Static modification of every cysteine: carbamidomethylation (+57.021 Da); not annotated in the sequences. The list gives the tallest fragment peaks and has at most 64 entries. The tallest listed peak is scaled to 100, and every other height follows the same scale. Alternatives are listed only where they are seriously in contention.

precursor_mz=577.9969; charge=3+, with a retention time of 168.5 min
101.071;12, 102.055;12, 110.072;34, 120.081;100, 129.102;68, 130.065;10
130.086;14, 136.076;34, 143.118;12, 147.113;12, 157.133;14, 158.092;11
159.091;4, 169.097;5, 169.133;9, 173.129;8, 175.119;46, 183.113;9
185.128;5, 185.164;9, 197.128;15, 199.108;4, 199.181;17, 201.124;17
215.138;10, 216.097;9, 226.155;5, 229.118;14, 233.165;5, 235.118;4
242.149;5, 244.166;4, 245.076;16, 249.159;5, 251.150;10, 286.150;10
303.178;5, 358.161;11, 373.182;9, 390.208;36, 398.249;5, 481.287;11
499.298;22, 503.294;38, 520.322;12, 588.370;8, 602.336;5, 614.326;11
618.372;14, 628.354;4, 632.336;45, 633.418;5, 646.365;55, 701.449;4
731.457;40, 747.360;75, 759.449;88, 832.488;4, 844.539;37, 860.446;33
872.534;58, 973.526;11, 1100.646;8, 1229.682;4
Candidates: {"RIQTFLLLDEISQR": "high"}
Mods: none
Theoretical neutral mass: 1730.9679 Da
From protein: ATP-binding cassette sub-family C member 4 (ABCC4, O15439)
Location: 385-398
Species: Homo sapiens
Precursor neutral mass: 1730.969 Da
Residues whose order the peaks leave open: R1-Q3
Annotation:
- immonium Q, 101.07
- immonium E, 102.06
- immonium F, 120.08
- y1-17, 158.09
- internal IS-28, 173.13
- y1, 175.12
- internal IS-18, 183.11
- internal IS, 201.12
- internal SQ, 216.10
- internal LD, 229.12
- internal IQ, 242.15
- internal DE, 245.08
- y2-17, 286.15
- y2, 303.18
- internal LDE, 358.16
- y3-17, 373.18
- y3, 390.21
- b3, 398.25
- b4-18, 481.29
- b4, 499.30
- y4, 503.29
- y5-18, 614.33
- a5, 618.37
- b5-18, 628.35
- y5, 632.34
- b5, 646.37
- a6, 731.46
- y6, 747.36
- b6, 759.45
- a7, 844.54
- y7, 860.45
- b7, 872.53
- y8, 973.53
- b9, 1100.65
- b10, 1229.68

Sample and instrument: Species: Homo sapiens. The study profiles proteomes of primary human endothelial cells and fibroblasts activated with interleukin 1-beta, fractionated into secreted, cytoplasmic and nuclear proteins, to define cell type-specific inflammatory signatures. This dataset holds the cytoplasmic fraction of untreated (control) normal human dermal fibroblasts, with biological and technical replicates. Proteolysis: trypsin. Fragmentation method: HCD.